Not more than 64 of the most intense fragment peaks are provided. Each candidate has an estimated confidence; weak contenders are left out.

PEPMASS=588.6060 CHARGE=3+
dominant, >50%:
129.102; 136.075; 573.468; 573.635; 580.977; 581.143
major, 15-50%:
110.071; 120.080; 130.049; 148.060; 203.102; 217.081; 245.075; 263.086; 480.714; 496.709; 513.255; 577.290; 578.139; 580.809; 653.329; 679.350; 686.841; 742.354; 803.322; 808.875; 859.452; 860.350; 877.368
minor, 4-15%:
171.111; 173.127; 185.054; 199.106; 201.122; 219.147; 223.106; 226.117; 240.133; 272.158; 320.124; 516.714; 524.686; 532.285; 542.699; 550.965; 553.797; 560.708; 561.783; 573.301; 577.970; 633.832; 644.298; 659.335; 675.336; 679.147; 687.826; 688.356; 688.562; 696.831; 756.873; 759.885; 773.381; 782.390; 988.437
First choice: DNSRSNEGKLEGLTDE [0.90]
PTMs: none
Formula: C69H114N22O32
Calculated monoisotopic mass: 1762.7969 Da
Bonds covered: 6 of 15
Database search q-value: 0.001
From protein: Acidic leucine-rich nuclear phosphoprotein 32 family member A (ANP32A, P39687)
Order not shown by the fragments: D1-E7, L10-G12, L13-T14
Annotation: 130.049 -> y1-H2O, 148.060 -> y1, 245.075 -> y2-H2O, 263.086 -> y2, 644.298 -> b12^2, 742.354 -> b14-H2O^2, 803.322 -> b7, 808.875 -> b15^2, 860.350 -> b8, 988.437 -> b9

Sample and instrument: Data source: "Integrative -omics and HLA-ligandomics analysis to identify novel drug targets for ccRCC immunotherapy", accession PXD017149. Sample origin: Homo sapiens. Conditions of this sample: material: tumor tissue; clinical group: clear cell renal cell carcinoma; extract: HLA class II peptides (Tü39 and L243 immunoprecipitation). Note that the peptides were measured with no protease digestion. Measured on LTQ Orbitrap (HCD).